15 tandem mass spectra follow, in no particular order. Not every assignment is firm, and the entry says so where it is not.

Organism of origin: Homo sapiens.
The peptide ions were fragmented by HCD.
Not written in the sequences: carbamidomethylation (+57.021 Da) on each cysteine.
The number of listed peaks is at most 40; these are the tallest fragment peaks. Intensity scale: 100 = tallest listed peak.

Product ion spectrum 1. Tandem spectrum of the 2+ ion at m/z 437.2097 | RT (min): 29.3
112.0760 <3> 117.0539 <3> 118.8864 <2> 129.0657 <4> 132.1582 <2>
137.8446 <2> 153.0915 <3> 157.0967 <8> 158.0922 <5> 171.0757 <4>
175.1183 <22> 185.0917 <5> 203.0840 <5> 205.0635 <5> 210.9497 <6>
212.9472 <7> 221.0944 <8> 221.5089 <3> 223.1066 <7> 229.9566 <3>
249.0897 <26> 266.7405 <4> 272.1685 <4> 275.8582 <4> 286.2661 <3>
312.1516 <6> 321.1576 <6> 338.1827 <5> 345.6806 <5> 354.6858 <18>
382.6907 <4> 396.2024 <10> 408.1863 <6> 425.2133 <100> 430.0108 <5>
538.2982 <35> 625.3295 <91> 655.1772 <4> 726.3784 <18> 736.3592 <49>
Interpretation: M[Oxidation]TSISYR (prob. 0.99)
Assigned peaks:
ion	m/z
y1	175.12
y2	338.18
y3	425.21
y4	538.30
y5	625.33
y6	726.38
b2	249.09
y1-NH3	158.09
y2-NH3	321.16
y3-NH3	408.19
y6-H2O++	354.69
b2-CH4SO	185.09
a2	221.09

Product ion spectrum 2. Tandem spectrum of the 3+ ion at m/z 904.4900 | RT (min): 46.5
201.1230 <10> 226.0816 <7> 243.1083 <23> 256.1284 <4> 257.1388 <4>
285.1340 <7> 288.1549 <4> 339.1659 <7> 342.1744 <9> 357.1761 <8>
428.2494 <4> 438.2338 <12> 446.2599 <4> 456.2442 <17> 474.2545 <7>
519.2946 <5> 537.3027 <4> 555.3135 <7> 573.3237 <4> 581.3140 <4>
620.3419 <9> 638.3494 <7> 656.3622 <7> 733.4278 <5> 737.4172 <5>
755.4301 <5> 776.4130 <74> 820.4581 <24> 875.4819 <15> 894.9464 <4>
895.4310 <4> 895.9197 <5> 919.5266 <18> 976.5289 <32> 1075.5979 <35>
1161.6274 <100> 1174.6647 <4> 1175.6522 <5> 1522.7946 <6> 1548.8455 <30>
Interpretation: FPAVLQSSGLYSLSSVVTVPSSSLGTK (prob. 0.60); or something unlisted (prob. 0.40)
Assigned peaks:
ion	m/z
y8	776.41
y9	875.48
y10	976.53
y11	1075.60
y12	1174.66
y16	1548.85
y3-NH3	288.15
y4-NH3++	201.12
int. VLQS	428.25

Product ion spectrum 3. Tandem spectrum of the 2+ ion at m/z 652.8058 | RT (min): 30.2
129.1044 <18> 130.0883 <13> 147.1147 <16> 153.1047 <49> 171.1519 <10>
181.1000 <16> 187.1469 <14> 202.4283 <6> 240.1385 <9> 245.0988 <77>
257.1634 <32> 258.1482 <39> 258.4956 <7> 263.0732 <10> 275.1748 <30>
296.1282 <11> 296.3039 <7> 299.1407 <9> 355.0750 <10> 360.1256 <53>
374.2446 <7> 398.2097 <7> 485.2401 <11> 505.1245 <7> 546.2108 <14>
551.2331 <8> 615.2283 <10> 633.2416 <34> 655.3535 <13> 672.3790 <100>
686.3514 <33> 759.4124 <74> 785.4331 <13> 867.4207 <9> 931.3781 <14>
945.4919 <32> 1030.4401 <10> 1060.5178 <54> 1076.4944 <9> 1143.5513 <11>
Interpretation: PM[Oxidation]DWSPSNVQK (prob. 0.99)
Assigned peaks:
ion	m/z
y1	147.11
y2	275.17
y3	374.24
y6	672.38
y7	759.41
y8	945.49
y9	1060.52
b2	245.10
b3	360.13
b4	546.21
b5	633.24
b8	931.38
b9	1030.44
y1-H2O	129.10
y1-NH3	130.09
y2-H2O	257.16
y2-NH3	258.15
y6-NH3	655.35
y10-CH4SO	1143.55
b2-CH4SO	181.10
b3-CH4SO	296.13
b5-H2O	615.23
int. M[Oxidation]D	263.07
int. PSN	299.14
int. PSNV	398.21

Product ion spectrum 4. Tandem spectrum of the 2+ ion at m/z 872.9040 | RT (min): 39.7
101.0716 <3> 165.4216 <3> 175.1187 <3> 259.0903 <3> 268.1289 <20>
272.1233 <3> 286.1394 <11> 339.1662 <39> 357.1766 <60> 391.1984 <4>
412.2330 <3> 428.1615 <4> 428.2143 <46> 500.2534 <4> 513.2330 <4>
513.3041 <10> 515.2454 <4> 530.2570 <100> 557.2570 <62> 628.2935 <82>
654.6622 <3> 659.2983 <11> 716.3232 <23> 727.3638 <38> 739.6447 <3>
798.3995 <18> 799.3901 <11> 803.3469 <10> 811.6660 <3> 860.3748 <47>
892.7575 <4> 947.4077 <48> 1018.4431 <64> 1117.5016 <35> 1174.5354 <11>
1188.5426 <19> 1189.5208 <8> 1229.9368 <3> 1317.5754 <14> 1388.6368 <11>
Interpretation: [Acetyl]-AATAAEAVASGSGEPREE (prob. 0.99)
Assigned peaks:
ion	m/z
y4	530.26
y5	659.30
y6	716.32
y7	803.35
y8	860.37
y9	947.41
y10	1018.44
y11	1117.50
y12	1188.54
y14	1388.64
b3	286.14
b4	357.18
b5	428.21
b6	557.26
b7	628.29
b8	727.36
b9	798.40
y2-H2O	259.09
y4-NH3	513.23
b3-H2O	268.13
b4-H2O	339.17
int. AAE	272.12

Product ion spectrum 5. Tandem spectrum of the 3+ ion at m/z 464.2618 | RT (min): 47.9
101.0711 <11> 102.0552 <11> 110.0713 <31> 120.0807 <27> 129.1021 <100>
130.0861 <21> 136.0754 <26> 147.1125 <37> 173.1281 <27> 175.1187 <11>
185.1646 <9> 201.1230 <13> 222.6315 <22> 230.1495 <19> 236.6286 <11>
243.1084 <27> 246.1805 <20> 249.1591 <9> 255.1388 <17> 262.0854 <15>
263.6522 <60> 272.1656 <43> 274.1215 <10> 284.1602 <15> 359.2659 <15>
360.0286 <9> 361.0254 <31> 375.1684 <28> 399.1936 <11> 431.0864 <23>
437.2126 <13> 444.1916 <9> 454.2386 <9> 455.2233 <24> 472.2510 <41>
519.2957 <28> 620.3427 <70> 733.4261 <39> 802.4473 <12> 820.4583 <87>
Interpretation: TKNQVSLTCLVK (prob. 0.99)
Assigned peaks:
ion	m/z
y1	147.11
y2	246.18
y3	359.27
y4	519.30
y5	620.34
y6	733.43
y7	820.46
b2	230.15
b4	472.25
b4++	236.63
y1-H2O	129.10
y1-NH3	130.09
y7-H2O	802.45
b4-H2O	454.24
b4-NH3	455.22
int. SL-CO	173.13
int. SL	201.12
int. NQ	243.11
int. TC	262.09
int. CL	274.12
int. LTC	375.17
immonium Q	101.07

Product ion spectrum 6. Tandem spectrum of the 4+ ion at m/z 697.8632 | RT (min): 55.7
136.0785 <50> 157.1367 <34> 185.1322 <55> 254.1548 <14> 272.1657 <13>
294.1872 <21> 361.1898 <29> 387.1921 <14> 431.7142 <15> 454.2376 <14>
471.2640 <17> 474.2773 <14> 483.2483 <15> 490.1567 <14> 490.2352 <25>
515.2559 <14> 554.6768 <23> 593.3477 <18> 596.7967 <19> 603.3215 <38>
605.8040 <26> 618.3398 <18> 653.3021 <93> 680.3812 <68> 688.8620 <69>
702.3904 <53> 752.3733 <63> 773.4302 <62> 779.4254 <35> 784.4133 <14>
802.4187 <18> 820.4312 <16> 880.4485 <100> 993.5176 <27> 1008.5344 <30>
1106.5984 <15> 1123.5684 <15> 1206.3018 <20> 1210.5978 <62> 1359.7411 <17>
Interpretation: [Carbamyl]-LEWVRNIVANRLASDGATWADIFK (prob. 0.60); or something unlisted (prob. 0.40)
Assigned peaks:
ion	m/z
y7	880.45
y9	1008.53
y11	1210.60
y11-H2O++	596.80
b9-H2O	1106.60

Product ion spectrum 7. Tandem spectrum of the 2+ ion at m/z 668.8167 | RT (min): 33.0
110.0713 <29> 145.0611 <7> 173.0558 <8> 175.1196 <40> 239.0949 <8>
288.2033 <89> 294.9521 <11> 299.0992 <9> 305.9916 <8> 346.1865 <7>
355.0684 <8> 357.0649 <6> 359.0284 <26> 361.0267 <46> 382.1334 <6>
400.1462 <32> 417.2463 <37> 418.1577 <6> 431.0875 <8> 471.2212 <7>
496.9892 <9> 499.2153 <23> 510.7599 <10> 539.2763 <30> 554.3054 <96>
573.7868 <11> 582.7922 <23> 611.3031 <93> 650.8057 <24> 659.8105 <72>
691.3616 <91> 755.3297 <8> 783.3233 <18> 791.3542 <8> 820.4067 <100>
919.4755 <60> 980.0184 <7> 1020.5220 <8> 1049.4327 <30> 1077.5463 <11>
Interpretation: DGSGTVEHHELR (prob. 0.99)
Assigned peaks:
ion	m/z
y1	175.12
y2	288.20
y3	417.25
y4	554.31
y5	691.36
y6	820.41
y7	919.48
y8	1020.52
y8++	510.76
y9	1077.55
y9++	539.28
y10++	582.79
y11++	611.30
b2	173.06
b5	418.16
b8	783.32
b10	1049.43
y10-H2O++	573.79
b4-H2O	299.10
b5-H2O	400.15
b6-H2O	499.22
a2	145.06
a8	755.33
p-H2O++	659.81
immonium H	110.07

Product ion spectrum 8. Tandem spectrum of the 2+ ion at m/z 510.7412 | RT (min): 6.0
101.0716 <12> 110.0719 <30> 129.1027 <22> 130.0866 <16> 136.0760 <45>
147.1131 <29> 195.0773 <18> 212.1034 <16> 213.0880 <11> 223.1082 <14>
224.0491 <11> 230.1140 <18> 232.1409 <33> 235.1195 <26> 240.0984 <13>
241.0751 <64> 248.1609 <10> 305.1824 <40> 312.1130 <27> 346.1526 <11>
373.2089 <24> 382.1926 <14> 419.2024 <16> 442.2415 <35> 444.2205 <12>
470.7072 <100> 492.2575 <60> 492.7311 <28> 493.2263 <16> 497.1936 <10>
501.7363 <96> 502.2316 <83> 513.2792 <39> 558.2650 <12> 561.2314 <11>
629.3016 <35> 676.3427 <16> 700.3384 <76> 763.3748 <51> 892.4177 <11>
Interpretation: QESYAHGTK (prob. 0.99)
Assigned peaks:
ion	m/z
y1	147.11
y2	248.16
y3	305.18
y4	442.24
y5	513.28
y6	676.34
y7	763.37
y7++	382.19
y8	892.42
y1-H2O	129.10
y1-NH3	130.09
b2-H2O	240.10
b5-H2O	561.23
a1	101.07
a2	230.11
p-H2O++	501.74
p-NH3++	502.23
immonium H	110.07
immonium Y	136.08

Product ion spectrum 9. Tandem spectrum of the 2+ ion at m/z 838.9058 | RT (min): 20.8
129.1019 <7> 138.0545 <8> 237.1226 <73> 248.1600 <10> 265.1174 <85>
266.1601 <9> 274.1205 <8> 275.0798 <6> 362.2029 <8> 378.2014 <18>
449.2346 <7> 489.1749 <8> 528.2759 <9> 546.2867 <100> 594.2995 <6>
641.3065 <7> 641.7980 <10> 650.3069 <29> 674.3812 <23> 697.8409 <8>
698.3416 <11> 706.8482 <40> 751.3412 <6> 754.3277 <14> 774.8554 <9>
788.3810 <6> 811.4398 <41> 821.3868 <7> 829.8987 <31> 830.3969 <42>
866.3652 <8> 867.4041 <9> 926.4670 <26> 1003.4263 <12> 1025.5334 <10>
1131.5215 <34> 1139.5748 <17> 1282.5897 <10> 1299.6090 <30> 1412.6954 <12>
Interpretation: TYICNVN[Deamidated]HKPSNTK (prob. 0.99)
Assigned peaks:
ion	m/z
y2	248.16
y3	362.20
y4	449.23
y5	546.29
y6	674.38
y7	811.44
y8	926.47
y9	1025.53
y10	1139.57
y11	1299.61
y11++	650.31
y12	1412.70
y12++	706.85
y13++	788.38
b2	265.12
b3	378.20
b6	751.34
b7	866.37
b8	1003.43
b9	1131.52
y1-H2O	129.10
y5-H2O	528.28
y11-NH3	1282.59
y11-H2O++	641.31
y11-NH3++	641.80
y12-H2O++	697.84
y12-NH3++	698.34
a2	237.12
p-H2O++	829.90
p-NH3++	830.40
int. HK	266.16
int. IC	274.12
int. CN	275.08
int. CNVN[Deamidated]	489.17

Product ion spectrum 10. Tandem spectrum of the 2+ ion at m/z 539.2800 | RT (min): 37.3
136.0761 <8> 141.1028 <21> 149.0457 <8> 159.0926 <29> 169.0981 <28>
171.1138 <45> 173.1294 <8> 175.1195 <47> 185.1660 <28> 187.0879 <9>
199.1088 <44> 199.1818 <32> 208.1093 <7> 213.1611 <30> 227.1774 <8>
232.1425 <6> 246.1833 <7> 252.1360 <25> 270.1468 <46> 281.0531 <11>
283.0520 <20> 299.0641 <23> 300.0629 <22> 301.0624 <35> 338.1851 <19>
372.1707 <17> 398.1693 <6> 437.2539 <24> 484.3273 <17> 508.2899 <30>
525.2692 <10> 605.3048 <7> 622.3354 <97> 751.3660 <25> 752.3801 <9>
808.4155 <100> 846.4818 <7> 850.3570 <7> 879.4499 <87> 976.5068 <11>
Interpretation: TPAWNAVYR (prob. 0.99)
Assigned peaks:
ion	m/z
y1	175.12
y2	338.19
y3	437.25
y4	508.29
y5	622.34
y6	808.42
y7	879.45
y8	976.51
b2	199.11
b3	270.15
y5-NH3	605.30
b3-H2O	252.14
a2	171.11
int. PA-CO	141.10
int. PA	169.10
int. AWN	372.17
immonium Y	136.08
immonium W	159.09

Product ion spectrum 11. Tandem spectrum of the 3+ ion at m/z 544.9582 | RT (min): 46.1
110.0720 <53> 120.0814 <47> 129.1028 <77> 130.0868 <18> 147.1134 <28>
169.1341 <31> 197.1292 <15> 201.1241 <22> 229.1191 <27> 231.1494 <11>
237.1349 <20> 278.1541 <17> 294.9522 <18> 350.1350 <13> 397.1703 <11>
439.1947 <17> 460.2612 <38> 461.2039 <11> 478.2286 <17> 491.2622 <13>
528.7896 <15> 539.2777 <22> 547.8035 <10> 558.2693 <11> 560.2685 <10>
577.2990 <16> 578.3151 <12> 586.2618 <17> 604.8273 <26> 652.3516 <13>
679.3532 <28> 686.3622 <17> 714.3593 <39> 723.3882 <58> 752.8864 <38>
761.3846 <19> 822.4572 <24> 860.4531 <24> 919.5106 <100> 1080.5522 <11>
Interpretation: KFSDVHPVALNFMK (prob. 0.99)
Assigned peaks:
ion	m/z
y1	147.11
y2	278.15
y5	652.35
y6	723.39
y7	822.46
y8	919.51
y8++	460.26
y9++	528.79
y12++	679.35
y13++	752.89
b4	478.23
b5	577.30
b6	714.36
b9++	491.26
b10++	547.80
b11++	604.83
y1-H2O	129.10
y1-NH3	130.09
b4-NH3	461.20
b5-NH3	560.27
a6	686.36
p-NH3+++	539.28
int. PV-CO	169.13
int. PV	197.13
int. VH	237.13
int. FSD	350.14
int. SDVH	439.19
immonium H	110.07
immonium F	120.08

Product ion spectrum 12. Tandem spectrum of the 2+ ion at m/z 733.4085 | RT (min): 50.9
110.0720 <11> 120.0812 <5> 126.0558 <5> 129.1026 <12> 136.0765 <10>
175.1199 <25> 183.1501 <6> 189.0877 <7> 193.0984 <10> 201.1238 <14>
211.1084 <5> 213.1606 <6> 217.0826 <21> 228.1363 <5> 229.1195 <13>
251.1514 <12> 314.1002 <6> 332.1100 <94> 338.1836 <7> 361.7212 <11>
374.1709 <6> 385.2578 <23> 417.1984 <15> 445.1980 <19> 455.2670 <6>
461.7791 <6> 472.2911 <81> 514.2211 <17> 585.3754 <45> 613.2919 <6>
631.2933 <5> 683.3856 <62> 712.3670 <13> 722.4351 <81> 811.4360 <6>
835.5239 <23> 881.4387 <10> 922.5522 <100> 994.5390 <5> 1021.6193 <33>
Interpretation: SEDLVSIHLPLSR (prob. 0.99)
Assigned peaks:
ion	m/z
y1	175.12
y4	472.29
y5	585.38
y6	722.44
y6++	361.72
y7	835.52
y8	922.55
y8++	461.78
y9	1021.62
b2	217.08
b3	332.11
b4	445.20
b6	631.29
b8	881.44
y4-NH3	455.27
b3-H2O	314.10
b6-H2O	613.29
a2	189.09
a4	417.20
int. SI	201.12
int. LV	213.16
int. DL	229.12
int. IH	251.15
int. SIH	338.18
immonium H	110.07

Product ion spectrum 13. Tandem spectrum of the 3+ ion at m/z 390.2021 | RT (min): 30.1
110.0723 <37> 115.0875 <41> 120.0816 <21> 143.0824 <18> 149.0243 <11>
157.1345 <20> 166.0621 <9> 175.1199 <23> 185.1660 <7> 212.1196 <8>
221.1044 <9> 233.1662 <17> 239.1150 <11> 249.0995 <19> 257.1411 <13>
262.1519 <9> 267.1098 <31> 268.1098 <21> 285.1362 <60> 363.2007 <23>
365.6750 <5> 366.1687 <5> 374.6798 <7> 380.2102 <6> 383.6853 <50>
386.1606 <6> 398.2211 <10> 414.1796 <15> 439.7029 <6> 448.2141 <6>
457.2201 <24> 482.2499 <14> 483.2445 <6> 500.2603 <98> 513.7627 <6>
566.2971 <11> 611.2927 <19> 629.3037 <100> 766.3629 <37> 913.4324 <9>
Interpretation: AAIFHEHTSR (prob. 0.99)
Assigned peaks:
ion	m/z
y1	175.12
y2	262.15
y3	363.20
y4	500.26
y5	629.30
y6	766.36
y6++	383.69
y7	913.43
y7++	457.22
y8++	513.76
b2	143.08
y4-H2O	482.25
y5-H2O	611.29
y6-H2O++	374.68
y7-H2O++	448.21
a2	115.09
int. HT-H2O	221.10
int. HT	239.12
int. HE-H2O	249.10
int. FH-CO	257.14
int. HE	267.11
int. FH	285.14
int. IFH	398.22
int. FHE	414.18
immonium H	110.07
immonium F	120.08

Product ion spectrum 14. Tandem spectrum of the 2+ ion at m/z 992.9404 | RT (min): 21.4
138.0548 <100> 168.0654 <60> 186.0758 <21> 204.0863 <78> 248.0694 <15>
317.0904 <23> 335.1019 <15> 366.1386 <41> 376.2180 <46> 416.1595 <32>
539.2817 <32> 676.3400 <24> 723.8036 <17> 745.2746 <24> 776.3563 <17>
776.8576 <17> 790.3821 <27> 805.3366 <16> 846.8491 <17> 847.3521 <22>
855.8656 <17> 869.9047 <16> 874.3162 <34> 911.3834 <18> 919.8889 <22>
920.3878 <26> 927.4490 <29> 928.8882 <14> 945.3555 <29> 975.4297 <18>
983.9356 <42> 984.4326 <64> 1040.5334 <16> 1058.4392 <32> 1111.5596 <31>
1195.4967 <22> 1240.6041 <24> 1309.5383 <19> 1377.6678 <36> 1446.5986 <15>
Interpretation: [Carbamyl]-SCSVMHEALHNHYTQK (prob. 0.99)
Assigned peaks:
ion	m/z
y3	376.22
y4	539.28
y5	676.34
y6	790.38
y7	927.45
y8	1040.53
y9	1111.56
y10	1240.60
y11	1377.67
b6	745.27
b7	874.32
b8	945.36
b9	1058.44
b10	1195.50
b11	1309.54
b12	1446.60
b12++	723.80
b13++	805.34
b14++	855.87
b15++	919.89
b14-H2O++	846.85
b14-NH3++	847.35
p-H2O++	983.94
p-NH3++	984.43
int. CS	248.07
b15++ isotope	920.39

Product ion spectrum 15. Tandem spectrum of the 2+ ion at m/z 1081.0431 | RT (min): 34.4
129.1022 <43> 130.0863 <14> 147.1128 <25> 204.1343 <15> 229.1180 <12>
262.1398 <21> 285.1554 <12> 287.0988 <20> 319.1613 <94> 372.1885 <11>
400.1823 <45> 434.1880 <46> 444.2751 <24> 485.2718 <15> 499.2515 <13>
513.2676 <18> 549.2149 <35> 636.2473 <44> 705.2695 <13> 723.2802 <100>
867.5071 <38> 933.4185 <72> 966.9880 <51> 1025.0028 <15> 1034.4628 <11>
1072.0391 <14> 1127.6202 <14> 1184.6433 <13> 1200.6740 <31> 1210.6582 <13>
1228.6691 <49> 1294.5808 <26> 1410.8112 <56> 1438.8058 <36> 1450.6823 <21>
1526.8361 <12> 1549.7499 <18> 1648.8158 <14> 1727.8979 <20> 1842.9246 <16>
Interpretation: IDGNLVVRPYTPISSDDDKG (prob. 0.99)
Assigned peaks:
ion	m/z
y2	204.13
y3	319.16
y4	434.19
y5	549.21
y6	636.25
y7	723.28
y9	933.42
y10	1034.46
y12	1294.58
y13	1450.68
y14	1549.75
y15	1648.82
y18++	966.99
b2	229.12
b4	400.18
b5	513.27
b8	867.51
b10	1127.62
b11	1228.67
b13	1438.81
b16	1727.90
b17	1842.92
y7-H2O	705.27
b11-H2O	1210.66
a4	372.19
a5	485.27
a11	1200.67
a13	1410.81
p-H2O++	1072.04
int. GNL	285.16
int. DGN	287.10